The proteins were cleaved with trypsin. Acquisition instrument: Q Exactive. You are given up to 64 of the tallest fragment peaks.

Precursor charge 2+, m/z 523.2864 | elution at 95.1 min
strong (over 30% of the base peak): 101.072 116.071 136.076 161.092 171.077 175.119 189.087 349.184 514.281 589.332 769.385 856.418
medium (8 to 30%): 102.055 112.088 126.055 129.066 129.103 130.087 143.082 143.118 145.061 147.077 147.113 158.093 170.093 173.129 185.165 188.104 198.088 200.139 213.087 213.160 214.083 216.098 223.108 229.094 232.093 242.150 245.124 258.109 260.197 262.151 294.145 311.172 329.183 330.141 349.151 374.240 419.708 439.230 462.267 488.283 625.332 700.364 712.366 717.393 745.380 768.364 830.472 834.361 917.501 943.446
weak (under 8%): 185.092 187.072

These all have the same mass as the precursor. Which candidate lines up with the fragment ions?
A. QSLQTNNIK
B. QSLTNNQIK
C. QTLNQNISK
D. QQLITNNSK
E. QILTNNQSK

Result: A, QSLQTNNIK. Matches (b and y ions) = 10 for A, 7 for B, 3 for C, 2 for D and 3 for E.

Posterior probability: 99%
Fragment assignments: 514.28 precursor-H2O(2+); 589.33 y5; 101.07 a1; 147.11 y1; 216.10 b2; 198.09 b2-H2O; 700.36 y6-NH3; 129.10 y1-H2O; 717.39 y6; 130.09 y1-NH3; 768.36 b7-H2O; 488.28 y4; 830.47 y7; 311.17 b3-H2O; 260.20 y2; 374.24 y3; 330.14 internal TNN; 329.18 b3; 917.50 y8; 188.10 a2; 439.23 b4-H2O